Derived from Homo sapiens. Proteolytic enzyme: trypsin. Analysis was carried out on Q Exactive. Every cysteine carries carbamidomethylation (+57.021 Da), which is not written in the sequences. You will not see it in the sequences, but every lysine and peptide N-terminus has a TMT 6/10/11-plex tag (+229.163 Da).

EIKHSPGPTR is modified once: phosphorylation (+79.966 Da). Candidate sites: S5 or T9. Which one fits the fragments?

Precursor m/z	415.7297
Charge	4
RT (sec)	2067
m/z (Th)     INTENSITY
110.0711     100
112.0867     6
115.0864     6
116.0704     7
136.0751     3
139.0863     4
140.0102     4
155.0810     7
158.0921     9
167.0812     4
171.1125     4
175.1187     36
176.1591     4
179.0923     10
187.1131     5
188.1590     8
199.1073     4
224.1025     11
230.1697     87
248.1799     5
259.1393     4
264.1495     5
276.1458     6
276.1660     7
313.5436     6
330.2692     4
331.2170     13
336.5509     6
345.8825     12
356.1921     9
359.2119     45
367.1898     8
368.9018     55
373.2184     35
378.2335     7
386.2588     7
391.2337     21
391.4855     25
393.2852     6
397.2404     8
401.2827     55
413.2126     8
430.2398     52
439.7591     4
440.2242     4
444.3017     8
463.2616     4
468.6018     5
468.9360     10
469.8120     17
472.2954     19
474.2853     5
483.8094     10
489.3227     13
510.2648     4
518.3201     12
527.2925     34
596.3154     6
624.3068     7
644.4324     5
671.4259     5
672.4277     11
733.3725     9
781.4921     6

S5 bears the modification, and the peptide is EIKHS(ph)PGPTR. Ion(s) y3 at 373.2184, y4 at 430.2398 and y5 at 527.2925: match for S5, no match for T9.

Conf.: confident, 99%
Assigned peaks: {"110.0711": "imm. H", "230.1697": "whole tag", "430.2398": "y4", "359.2119": "b1", "175.1187": "y1", "373.2184": "y3", "527.2925": "y5", "391.4855": "precursor-H3PO4++++ isotope", "391.2337": "precursor-H3PO4++++", "472.2954": "b2", "331.2170": "a1", "518.3201": "b5-H3PO4++", "483.8094": "b4++", "158.0921": "y1-NH3", "356.1921": "y3-NH3", "733.3725": "y7-H3PO4", "413.2126": "y4-NH3", "444.3017": "a2", "367.1898": "y7-H3PO4++", "155.0810": "int PG", "276.1660": "y2", "112.0867": "imm. R-NH3", "596.3154": "y6-H3PO4", "264.1495": "y5++", "187.1131": "y3++", "259.1393": "y2-NH3", "510.2648": "y5-NH3", "171.1125": "int PT-CO", "199.1073": "int PT"}